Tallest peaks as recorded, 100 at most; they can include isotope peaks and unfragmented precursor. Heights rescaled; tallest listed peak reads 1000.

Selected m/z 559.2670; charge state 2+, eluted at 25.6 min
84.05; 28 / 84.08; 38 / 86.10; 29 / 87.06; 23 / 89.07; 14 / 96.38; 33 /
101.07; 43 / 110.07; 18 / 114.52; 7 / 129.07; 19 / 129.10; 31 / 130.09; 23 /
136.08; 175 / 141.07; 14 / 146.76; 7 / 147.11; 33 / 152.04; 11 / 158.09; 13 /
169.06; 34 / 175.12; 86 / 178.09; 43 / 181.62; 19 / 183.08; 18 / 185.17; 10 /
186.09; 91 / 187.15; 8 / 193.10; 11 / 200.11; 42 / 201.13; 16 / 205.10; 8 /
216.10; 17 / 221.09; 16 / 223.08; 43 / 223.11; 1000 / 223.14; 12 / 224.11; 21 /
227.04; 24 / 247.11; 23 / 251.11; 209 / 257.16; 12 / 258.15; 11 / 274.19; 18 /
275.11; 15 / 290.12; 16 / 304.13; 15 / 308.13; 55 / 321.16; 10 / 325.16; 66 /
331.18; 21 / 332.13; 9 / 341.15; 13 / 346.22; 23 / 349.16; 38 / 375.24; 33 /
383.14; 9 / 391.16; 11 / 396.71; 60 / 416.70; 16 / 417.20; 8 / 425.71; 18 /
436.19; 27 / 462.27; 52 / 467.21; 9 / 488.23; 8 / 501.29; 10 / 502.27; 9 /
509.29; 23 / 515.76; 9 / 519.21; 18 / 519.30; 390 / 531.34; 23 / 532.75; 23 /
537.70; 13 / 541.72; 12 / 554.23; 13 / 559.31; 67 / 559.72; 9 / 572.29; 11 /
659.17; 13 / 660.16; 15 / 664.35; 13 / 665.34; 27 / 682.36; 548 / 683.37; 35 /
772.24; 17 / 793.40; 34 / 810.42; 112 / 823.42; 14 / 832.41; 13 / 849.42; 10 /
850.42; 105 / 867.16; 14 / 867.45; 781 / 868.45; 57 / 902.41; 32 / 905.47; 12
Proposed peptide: SYGQYGSTVR
P(correct): 0.99
Mods: none
Elemental formula: C48H72N14O17
Bond coverage: 9 of 9
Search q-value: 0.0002
Observed mass: 1116.519 Da
Order not fixed by the main ion series: none
Marked peaks: {"84.05": "imm(Q-NH3)", "101.07": "imm(Q)", "136.08": "imm(Y)", "158.09": "y1-NH3", "175.12": "y1", "186.09": "internal-GQ", "201.13": "internal-TV", "221.09": "internal-YG", "223.11": "a2", "224.11": "a2 iso1", "251.11": "b2", "257.16": "y2-NH3", "274.19": "y2", "290.12": "b3-H2O", "308.13": "b3", "349.16": "internal-YGQ", "375.24": "y3", "396.71": "y7-H2O^2", "425.71": "y8-NH3^2", "436.19": "b4", "462.27": "y4", "501.29": "y5-H2O", "502.27": "y5-NH3", "515.76": "y9^2", "519.30": "y5", "664.35": "y6-H2O", "665.34": "y6-NH3", "682.36": "y6", "683.37": "y6 iso1", "793.40": "y7-NH3", "810.42": "y7", "850.42": "y8-NH3", "867.45": "y8", "868.45": "y8 iso1"}

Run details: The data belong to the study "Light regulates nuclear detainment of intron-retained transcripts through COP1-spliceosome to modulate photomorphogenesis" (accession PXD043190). organism=Arabidopsis thaliana. Proteins were cut into peptides with trypsin. Recorded with HCD fragmentation (instrument: Orbitrap Fusion).